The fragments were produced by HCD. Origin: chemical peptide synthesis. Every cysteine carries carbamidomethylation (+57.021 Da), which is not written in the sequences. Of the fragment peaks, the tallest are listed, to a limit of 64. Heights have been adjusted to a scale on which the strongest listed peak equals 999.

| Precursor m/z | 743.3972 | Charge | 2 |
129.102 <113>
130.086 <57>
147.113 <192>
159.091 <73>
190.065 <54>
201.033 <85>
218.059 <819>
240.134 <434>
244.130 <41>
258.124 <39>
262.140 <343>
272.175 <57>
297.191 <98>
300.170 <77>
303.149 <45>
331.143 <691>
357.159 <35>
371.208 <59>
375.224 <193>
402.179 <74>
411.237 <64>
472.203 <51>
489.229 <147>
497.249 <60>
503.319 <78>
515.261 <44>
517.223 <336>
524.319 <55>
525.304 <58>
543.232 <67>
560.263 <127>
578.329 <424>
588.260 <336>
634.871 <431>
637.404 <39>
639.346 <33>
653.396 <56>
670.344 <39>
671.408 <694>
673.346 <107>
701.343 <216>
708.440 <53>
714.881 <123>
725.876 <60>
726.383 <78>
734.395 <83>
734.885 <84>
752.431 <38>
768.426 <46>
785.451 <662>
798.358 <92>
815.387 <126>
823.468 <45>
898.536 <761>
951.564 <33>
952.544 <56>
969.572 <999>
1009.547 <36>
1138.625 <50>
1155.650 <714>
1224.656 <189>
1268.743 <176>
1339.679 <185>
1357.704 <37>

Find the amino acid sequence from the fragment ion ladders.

Precursor: m/z 743.3972; charge: 2+; neutral mass: 1484.780 Da.

Start at 19.018 (water plus a proton) and follow the y series from the C-terminus:
y1 147.113: +128.095 = K
y2 262.140: +115.027 = D
y3 375.224: +113.084 = L/I
y4 503.319: +128.095 = K
y6 671.408: +168.089 = tentatively A + P, order unknown
y7 785.451: +114.043 = N
y8 898.536: +113.085 = L/I
y9 969.572: +71.036 = A
y10 1155.650: +186.078 = W
y11 1268.743: +113.093 = L/I
Delta (MH+ - last y): 217.04 = tentatively C(+57.02) + G, order unknown

Start at 1.007 (a proton) and follow the b series from the N-terminus:
b2 218.059: +217.052 = tentatively C(+57.02) + G, order unknown
b3 331.143: +113.084 = L/I
b4 517.223: +186.080 = W
b5 588.260: +71.037 = A
b6 701.343: +113.083 = L/I
b7 815.387: +114.044 = N
b? 1224.656: +409.269 = a gap, not read here
b? 1339.679: +115.023 = D
Beyond the last b ion, up to the whole peptide (MH+, less water): 128.10 = K

Combined: (217.052 Da)LWALN(168.089 Da)KLDK. These steps give only the mass of each gap. Mass does not tell L from I, so L stands for either.

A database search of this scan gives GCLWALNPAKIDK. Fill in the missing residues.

Gap 217.052 -> GC[+57.0215] (217.052)
Gap 168.089 -> PA (168.090)
The whole peptide comes to 1484.781 Da, against 1484.780 measured.

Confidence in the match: high
Matched peaks: 147.113 is y1 | 262.140 is y2 | 375.224 is y3 | 503.319 is y4 | 671.408 is y6 | 785.451 is y7 | 898.536 is y8 | 969.572 is y9 | 1155.650 is y10 | 578.329 is y10++ | 1268.743 is y11 | 634.871 is y11++ | 714.881 is y12++ | 218.059 is b2 | 331.143 is b3 | 517.223 is b4 | 588.260 is b5 | 701.343 is b6 | 815.387 is b7 | 1224.656 is b11 | 1339.679 is b12 | 670.344 is b12++ | 129.102 is y1-H2O | 130.086 is y1-NH3 | 244.130 is y2-H2O | 653.396 is y6-H2O | 768.426 is y7-NH3 | 951.564 is y9-H2O | 952.544 is y9-NH3 | 1138.625 is y10-NH3 | 798.358 is b7-NH3 | 190.065 is a2 | 303.149 is a3 | 489.229 is a4 | 560.263 is a5 | 673.346 is a6 | 734.395 is parent-H2O++ | 734.885 is parent-NH3++ | 258.124 is internal WA | 272.175 is internal LW-CO | 297.191 is internal PAK | 300.170 is internal LW | 371.208 is internal LWA | 411.237 is internal NPAK | 525.304 is internal PAKID | 159.091 is imm. W